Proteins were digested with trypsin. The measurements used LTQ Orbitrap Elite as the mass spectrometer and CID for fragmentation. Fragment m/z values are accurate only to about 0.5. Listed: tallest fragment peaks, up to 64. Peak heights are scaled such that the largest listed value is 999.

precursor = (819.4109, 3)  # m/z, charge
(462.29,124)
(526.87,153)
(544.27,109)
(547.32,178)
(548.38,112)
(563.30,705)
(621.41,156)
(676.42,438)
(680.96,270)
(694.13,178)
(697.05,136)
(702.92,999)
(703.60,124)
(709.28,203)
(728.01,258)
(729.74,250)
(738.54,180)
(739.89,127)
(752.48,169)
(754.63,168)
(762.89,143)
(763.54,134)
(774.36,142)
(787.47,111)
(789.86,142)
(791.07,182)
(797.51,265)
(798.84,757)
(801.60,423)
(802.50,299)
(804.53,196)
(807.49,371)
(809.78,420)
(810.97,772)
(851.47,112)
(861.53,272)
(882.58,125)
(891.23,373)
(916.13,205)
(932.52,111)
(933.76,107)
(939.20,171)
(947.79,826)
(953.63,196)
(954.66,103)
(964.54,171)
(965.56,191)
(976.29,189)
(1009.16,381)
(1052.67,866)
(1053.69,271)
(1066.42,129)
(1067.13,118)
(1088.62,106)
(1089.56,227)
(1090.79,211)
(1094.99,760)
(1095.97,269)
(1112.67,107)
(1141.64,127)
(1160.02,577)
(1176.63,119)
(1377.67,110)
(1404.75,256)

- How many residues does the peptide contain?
  Residues: 22.

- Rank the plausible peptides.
  VLIREDLNVPMDEAGQIGDDTR, probability 99%

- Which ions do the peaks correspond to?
  - 526.87: b9 2+
- 563.30: y5
- 676.42: y6
- 702.92: y13 2+
- 752.48: y14 2+
- 762.89: b13 2+
- 787.47: y7-NH3
- 798.84: b14 2+
- 804.53: y7
- 809.78: y15 2+
- 861.53: y8
- 891.23: b16 2+
- 932.52: y9
- 947.79: b17 2+
- 953.63: b8
- 954.66: b8 isotope
- 976.29: b18 2+
- 1052.67: b9
- 1053.69: b9 isotope
- 1141.64: b21 2+
- 1176.63: y11
- 1404.75: y13